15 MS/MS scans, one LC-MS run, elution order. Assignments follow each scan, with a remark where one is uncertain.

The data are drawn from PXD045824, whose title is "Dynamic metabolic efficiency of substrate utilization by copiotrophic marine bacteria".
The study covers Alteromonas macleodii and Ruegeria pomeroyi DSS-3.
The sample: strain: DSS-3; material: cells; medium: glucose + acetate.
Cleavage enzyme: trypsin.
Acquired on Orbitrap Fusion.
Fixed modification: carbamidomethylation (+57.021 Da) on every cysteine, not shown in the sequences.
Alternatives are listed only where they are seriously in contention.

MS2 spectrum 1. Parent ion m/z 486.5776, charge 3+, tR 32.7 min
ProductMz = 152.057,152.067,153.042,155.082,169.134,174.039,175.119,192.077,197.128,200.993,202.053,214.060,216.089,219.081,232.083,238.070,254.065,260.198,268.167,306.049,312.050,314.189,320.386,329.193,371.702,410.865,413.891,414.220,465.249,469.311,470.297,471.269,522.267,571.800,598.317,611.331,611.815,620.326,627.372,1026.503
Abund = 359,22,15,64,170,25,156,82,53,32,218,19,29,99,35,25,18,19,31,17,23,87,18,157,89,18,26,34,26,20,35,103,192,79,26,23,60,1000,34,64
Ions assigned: b2-CH4SO 155.082; internal PV-CO 169.134; y1 175.119; internal PV 197.128; b2 219.081; internal PVA 268.167; y5^2+ 314.189; y6^2+ 371.702; precursor-CH4SO^3+ 465.249; y4 471.269; y9^2+ 522.267; y10^2+ 571.800; y11-NH3^2+ 611.815; y11^2+ 620.326; y5 627.372; y9-NH3 1026.503
Rank 1: AM[Oxidation]PVATEDRPAQR
Assignment confidence: 0.99

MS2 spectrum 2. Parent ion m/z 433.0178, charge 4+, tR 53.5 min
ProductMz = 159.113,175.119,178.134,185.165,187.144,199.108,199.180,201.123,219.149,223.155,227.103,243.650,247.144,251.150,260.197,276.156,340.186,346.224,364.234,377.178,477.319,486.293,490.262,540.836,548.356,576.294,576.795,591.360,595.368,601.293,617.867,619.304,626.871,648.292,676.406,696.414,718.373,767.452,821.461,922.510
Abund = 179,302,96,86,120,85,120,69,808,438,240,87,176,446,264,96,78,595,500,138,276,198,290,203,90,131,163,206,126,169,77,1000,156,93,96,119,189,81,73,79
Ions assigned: internal PE-CO 199.108; a2 223.155; internal PE 227.103; y4^2+ 243.650; b2 251.150; y2 260.197; internal PEI 340.186; b3-H2O 346.224; b3 364.234; b4 477.319; y4 486.293; y10^2+ 540.836; b5 548.356; y11^2+ 591.360; y12-H2O^2+ 617.867; y12^2+ 626.871
Rank 1: HILIATGGRPVKPEIK
Assignment confidence: 0.90

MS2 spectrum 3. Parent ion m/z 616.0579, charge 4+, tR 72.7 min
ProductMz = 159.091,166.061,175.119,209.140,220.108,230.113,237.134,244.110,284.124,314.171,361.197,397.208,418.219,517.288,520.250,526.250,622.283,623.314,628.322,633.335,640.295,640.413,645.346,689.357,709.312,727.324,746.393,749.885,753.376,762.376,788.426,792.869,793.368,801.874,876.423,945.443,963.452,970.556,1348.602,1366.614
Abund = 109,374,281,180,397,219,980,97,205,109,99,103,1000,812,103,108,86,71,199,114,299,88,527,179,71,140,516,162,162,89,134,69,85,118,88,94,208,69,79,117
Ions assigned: Imm-W 159.091; y1 175.119; a2 209.140; internal TQ 230.113; b2 237.134; internal GW 244.110; internal PGE 284.124; y2 361.197; internal PGEI 397.208; y3 418.219; y4 517.288; b5 520.250; internal PGEIE 526.250; y5-NH3 628.322; b6 633.335; internal PGEIEN 640.295; y5 645.346; y6 746.393; y13^2+ 749.885; b7 762.376; b15-H2O^2+ 792.869; b15-H2O^2+ iso1 793.368; b15^2+ 801.874; b8 876.423; b9-H2O 945.443; b9 963.452
Rank 1: VHPGEIENSPPKDDSITQVGWR
Assignment confidence: 0.99

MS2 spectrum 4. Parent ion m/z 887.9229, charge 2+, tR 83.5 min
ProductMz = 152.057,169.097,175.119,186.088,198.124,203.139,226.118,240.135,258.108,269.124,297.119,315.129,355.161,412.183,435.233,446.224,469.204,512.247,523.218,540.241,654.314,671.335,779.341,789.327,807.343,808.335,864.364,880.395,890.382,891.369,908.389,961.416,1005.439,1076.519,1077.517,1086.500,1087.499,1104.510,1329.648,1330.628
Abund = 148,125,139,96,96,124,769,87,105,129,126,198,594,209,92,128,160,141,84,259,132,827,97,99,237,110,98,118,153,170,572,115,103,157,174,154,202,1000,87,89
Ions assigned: internal GGA 186.088; internal PQ-CO 198.124; y2 203.139; internal PQ 226.118; internal QE 258.108; internal QEG-H2O 297.119; internal QEG 315.129; internal PQE 355.161; internal PQEG 412.183; internal HTPV 435.233; y5 446.224; internal PQEGG 469.204; internal PQEGGA 540.241; y7-NH3 654.314; y7 671.335; a7 779.341; b7-H2O 789.327; b7 807.343; a8 880.395; b8-H2O 890.382; b8-NH3 891.369; b8 908.389; b9 1005.439; a10 1076.519; a10 iso1 1077.517; b10-H2O 1086.500; b10-H2O iso1 1087.499; b10 1104.510
Rank 1: TGYSFNHTPVPQEGGAL
Assignment confidence: 0.90

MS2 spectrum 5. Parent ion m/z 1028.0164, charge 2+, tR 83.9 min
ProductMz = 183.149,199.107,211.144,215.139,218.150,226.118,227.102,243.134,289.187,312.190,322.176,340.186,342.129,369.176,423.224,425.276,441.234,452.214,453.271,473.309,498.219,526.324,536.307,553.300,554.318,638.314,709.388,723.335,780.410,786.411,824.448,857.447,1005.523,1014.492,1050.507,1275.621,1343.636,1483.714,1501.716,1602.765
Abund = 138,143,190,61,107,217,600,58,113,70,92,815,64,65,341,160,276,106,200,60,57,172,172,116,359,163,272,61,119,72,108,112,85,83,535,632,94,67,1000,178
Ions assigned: a2 183.149; internal TP 199.107; b2 211.144; internal LT 215.139; y2 218.150; internal PQ 226.118; internal PE 227.102; internal EL 243.134; y3 289.187; a3 312.190; b3-H2O 322.176; b3 340.186; internal PED 342.129; a4 425.276; internal PELT 441.234; internal PEPQ 452.214; b4 453.271; internal PEDGV 498.219; a5 526.324; b5-H2O 536.307; y5 553.300; b5 554.318; y12^2+ 638.314; y7 709.388; b7 780.410; b9 1005.523; y10 1050.507; y12 1275.621; y14-H2O 1483.714; y14 1501.716; y15 1602.765
Rank 1: LPELTPEPQPEDGVTYAAK
Assignment confidence: 0.99

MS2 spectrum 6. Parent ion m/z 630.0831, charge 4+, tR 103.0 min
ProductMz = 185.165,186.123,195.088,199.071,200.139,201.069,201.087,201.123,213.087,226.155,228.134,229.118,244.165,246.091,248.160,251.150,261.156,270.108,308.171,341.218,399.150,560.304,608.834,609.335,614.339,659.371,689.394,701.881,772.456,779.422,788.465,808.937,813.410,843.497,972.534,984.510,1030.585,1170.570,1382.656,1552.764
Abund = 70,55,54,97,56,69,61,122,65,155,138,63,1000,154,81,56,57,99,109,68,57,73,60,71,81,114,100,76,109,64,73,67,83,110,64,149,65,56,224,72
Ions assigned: y2-H2O 226.155; y2 244.165; b2 246.091; internal LHG 308.171; internal NLL 341.218; internal PDAD 399.150; y11^2+ 614.339; b7 779.422; y15^2+ 813.410; b9-NH3 972.534
Rank 1: MNLLLHGIPDADIRNGDTLVDPK
Assignment confidence: 0.60

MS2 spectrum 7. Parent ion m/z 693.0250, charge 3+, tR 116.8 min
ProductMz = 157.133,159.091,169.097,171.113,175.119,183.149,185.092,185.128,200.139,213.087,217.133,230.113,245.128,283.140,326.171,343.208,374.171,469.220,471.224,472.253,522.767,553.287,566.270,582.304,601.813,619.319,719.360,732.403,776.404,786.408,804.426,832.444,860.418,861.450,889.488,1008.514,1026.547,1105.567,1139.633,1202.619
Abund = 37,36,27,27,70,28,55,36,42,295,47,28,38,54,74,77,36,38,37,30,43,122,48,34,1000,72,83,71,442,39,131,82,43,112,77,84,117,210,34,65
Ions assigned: Imm-W 159.091; y1 175.119; internal PAN 283.140; internal PDL 326.171; internal PANW 469.220; y5 566.270; internal PANWL 582.304; internal PANWLH 719.360; y7 776.404; y14^2+ 804.426; y8 889.488; y9 1026.547; y10 1139.633
Rank 1: GSPDLPANWLHIPIGYNGR
Assignment confidence: 0.90
Looks chimeric with: IAPPFELFEPAR [z=2] - b2 185.128; y3 343.208; y4 472.253; y5 619.319; y6 732.403; y7 861.450; y8 1008.514; y9 1105.567; y10 1202.619

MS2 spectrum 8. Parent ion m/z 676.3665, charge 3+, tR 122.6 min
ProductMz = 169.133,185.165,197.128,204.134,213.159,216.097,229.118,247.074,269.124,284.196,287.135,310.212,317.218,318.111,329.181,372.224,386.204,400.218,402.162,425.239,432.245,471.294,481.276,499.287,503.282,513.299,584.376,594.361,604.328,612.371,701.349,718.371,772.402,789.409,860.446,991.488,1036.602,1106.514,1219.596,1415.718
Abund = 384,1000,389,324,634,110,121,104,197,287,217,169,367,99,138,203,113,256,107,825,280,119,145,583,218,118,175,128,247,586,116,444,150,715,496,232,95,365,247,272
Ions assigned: internal PV-CO 169.133; a2 185.165; internal PV 197.128; y2 204.134; b2 213.159; internal NT 216.097; internal LD 229.118; internal DM 247.074; internal ANT-H2O 269.124; b3 284.196; internal ANT 287.135; internal IPV 310.212; y3 317.218; internal DMA 318.111; internal ASGI 329.181; y8-H2O^2+ 386.204; internal NTAD 402.162; internal PVLD 425.239; y4 432.245; a6 471.294; b6-H2O 481.276; b6 499.287; y5 503.282; a7 584.376; b7-H2O 594.361; y6 604.328; b7 612.371; y7-NH3 701.349; y7 718.371; y8 789.409; y9 860.446; y10 991.488; b11 1036.602; y11 1106.514; y12 1219.596; y14 1415.718
Rank 1: VIAASGIPVLDMAANTADLGK
Assignment confidence: 0.99

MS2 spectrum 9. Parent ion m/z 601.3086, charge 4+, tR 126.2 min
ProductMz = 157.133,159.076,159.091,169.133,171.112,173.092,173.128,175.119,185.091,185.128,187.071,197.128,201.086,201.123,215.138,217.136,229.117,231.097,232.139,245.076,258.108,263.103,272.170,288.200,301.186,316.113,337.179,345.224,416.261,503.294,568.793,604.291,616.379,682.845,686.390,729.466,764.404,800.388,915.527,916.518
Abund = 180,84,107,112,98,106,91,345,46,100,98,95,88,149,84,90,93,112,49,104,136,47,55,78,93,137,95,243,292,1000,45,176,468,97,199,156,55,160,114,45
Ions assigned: internal AL-CO 157.133; internal SA 159.076; internal PV-CO 169.133; internal GL 171.112; internal EA-CO 173.092; internal VT-CO 173.128; y1 175.119; internal SP 185.091; internal AL 185.128; internal AD 187.071; internal PV 197.128; internal EA 201.086; internal VT 201.123; internal TE 231.097; internal DE 245.076; internal AAD 258.108; y2 288.200; internal EAD 316.113; y3 345.224; y4 416.261; y5 503.294; b6 604.291; y6 616.379; y7 729.466; y9 915.527
Rank 1: VKSDSSPVTEADEAADALISAGLR
Assignment confidence: 0.90

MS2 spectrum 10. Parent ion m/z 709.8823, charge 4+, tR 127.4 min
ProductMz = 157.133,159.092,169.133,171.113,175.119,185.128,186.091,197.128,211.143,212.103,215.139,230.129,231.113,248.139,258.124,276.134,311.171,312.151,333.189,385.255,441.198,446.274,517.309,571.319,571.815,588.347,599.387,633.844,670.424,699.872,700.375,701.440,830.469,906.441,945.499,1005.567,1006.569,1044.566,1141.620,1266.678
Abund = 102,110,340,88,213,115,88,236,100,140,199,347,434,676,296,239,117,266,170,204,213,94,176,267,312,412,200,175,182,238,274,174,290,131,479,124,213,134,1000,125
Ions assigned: y1 175.119; a2 215.139; y3 385.255; y5 599.387; y6 670.424
Rank 1: ELPSDEDKAAEEGRVVLSGALATLPLR
Assignment confidence: 0.60
Looks chimeric with: QFPVDEIAALASR [z=2] - b2 276.134; y3 333.189; y4 446.274; y5 517.309; y6 588.347; y8 830.469; y9 945.499; y10 1044.566; y11 1141.620

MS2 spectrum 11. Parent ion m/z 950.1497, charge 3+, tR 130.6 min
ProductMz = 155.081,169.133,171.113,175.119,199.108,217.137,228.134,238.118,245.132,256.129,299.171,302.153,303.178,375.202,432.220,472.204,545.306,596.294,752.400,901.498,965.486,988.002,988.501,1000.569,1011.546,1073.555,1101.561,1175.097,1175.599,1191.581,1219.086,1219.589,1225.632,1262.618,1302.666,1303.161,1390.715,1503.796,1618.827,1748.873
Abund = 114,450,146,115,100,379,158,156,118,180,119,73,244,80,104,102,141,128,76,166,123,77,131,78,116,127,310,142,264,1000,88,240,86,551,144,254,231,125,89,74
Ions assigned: internal GP 155.081; internal GI 171.113; y1 175.119; internal PT 199.108; a2 217.137; internal IN 228.134; internal GPT-H2O 238.118; b2 245.132; internal GPT 256.129; b3 302.153; y2 303.178; internal FGGI 375.202; y3 432.220; internal NLED 472.204; y4 545.306; y9^2+ 596.294; y12^2+ 752.400; y7 965.486; y16^2+ 988.002; b10 988.501; y20^2+ 1175.097; y20^2+ iso1 1175.599; y9 1191.581; y21^2+ 1225.632; y10 1262.618; y23^2+ 1302.666; y23^2+ iso1 1303.161; y11 1390.715; y12 1503.796; y13 1618.827
Rank 1: LMGPTFGGINLEDIKAPECFIIEQR
Assignment confidence: 0.98

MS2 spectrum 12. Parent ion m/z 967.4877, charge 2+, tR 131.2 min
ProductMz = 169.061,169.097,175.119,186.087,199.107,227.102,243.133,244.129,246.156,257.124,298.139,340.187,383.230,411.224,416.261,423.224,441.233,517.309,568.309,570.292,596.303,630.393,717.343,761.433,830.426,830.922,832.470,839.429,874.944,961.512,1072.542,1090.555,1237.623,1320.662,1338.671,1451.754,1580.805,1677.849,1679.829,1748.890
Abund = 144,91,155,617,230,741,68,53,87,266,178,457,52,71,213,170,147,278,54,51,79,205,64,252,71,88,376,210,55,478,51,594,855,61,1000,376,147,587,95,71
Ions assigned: b2-NH3 169.061; internal AP 169.097; y1 175.119; b2 186.087; internal PE-CO 199.107; internal PE 227.102; internal EL 243.133; y2 246.156; b3 257.124; internal APE 298.139; internal PEL 340.187; internal APEL 411.224; y4 416.261; internal PELT 441.233; y5 517.309; a6 568.309; b6 596.303; y6 630.393; internal PELTFE 717.343; y7 761.433; y15-H2O^2+ 830.426; y15-NH3^2+ 830.922; y8 832.470; y15^2+ 839.429; y16^2+ 874.944; y9 961.512; y10-H2O 1072.542; y10 1090.555; y11 1237.623; y12-H2O 1320.662; y12 1338.671; y13 1451.754; y14 1580.805; y15 1677.849; y16 1748.890
Rank 1: GQAPELTFEEAMLTGLAR
Assignment confidence: 0.99

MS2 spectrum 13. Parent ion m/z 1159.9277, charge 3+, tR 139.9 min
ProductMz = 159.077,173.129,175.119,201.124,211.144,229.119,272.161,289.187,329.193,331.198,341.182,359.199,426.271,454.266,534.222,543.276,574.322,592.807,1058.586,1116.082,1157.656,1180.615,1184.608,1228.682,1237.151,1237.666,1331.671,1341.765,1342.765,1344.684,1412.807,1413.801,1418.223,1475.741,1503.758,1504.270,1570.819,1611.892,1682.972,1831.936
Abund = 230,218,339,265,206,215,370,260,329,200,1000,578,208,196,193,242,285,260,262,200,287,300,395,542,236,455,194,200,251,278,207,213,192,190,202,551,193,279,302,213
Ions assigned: b2 159.077; y2-NH3 201.124; internal LD 229.119; b3 272.161; y3 289.187; a4 331.198; b4-H2O 341.182; b4 359.199; b5-H2O 454.266; y6 574.322; y10 1058.586; y22^2+ 1116.082; y11 1157.656; y23^2+ 1180.615; y12 1228.682; y24^2+ 1237.151; b26^2+ 1331.671; y13 1341.765; y13 iso1 1342.765; y14 1412.807; y14 iso1 1413.801; y29^2+ 1503.758; y29^2+ iso1 1504.270; y16 1611.892; y17 1682.972
Rank 1: TGLSIGDFDVIESNEAFAAQALAVNKELGLDAAK
Assignment confidence: 0.99

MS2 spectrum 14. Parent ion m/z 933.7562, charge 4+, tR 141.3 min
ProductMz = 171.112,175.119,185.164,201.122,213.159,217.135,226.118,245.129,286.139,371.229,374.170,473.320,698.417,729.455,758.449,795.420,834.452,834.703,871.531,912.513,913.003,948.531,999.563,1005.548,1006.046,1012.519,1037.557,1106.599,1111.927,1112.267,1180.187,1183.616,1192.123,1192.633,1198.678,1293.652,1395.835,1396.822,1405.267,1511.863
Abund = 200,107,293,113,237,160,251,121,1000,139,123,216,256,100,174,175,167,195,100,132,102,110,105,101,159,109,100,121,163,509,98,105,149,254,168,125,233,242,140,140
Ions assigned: b2 171.112; b3 286.139; y4 473.320; y7 758.449; y8 871.531; y17^2+ 912.513; y31^3+ 1111.927; y31^3+ iso1 1112.267; y11 1198.678; y14 1511.863
Rank 1: VADLPQNSVTSFDLRPAPAQLAEIAQQLGLDGLRK
Assignment confidence: 0.90

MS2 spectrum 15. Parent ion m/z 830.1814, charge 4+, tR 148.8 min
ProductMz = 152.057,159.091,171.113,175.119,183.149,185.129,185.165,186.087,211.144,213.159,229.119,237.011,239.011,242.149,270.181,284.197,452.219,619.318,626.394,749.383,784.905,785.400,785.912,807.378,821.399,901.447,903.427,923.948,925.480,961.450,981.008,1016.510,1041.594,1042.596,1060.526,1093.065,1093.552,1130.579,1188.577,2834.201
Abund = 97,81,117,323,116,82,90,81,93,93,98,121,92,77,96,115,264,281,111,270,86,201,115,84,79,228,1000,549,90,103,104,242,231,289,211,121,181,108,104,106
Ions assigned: b2 171.113; y1 175.119; internal LP-CO 183.149; internal IA 185.129; internal LP 211.144; internal VE 229.119; b3 270.181; y9^2+ 452.219; b12-H2O^2+ 619.318; b14^2+ 749.383; b15^2+ 784.905; y16-NH3^2+ 785.400; b8 901.447; y9 903.427; b17^2+ 923.948; y10 1016.510
Rank 1: AVVEHHLDPVASLEAYDIASALLPGPGFASDR
Assignment confidence: 0.90